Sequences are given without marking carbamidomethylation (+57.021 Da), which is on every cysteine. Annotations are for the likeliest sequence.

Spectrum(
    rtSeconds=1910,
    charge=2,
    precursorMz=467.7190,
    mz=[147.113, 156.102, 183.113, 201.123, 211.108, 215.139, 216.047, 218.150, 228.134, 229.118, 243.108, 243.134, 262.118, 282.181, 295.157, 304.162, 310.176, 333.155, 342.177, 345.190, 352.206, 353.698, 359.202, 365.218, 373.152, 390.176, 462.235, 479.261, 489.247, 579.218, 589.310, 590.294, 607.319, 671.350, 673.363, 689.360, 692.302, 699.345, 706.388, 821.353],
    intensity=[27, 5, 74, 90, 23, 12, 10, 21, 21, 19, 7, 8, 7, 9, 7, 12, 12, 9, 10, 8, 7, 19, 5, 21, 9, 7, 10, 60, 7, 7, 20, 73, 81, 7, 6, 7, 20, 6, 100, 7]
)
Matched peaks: 304.16 is y2+, 579.22 is y4+, 692.30 is y5+, 821.35 is y6+, 243.13 is b2+, 215.14 is a2+
Sequence: LELCDER
Chance of being right: 90%
Close rivals: none
Chemical formula: C37H63N11O15S
Error: +0.9 ppm
Backbone bonds with an ion: 4 of 6
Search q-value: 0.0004
Precursor neutral mass: 933.423 Da
Looks chimeric with: EVVQNFAK, charge 2, m/z 467.75; its peaks: 147.11 is y1+, 218.15 is y2+, 229.12 is b2+, 365.22 is y3+, 479.26 is y4+, 607.32 is y5+, 706.39 is y6+

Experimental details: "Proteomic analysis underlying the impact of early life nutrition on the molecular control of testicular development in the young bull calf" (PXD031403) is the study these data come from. The material is from Bos taurus. Conditions of this sample: material: testes parenchyma. Proteins were cut into peptides with trypsin. Note that the data were acquired on Q Exactive with HCD fragmentation.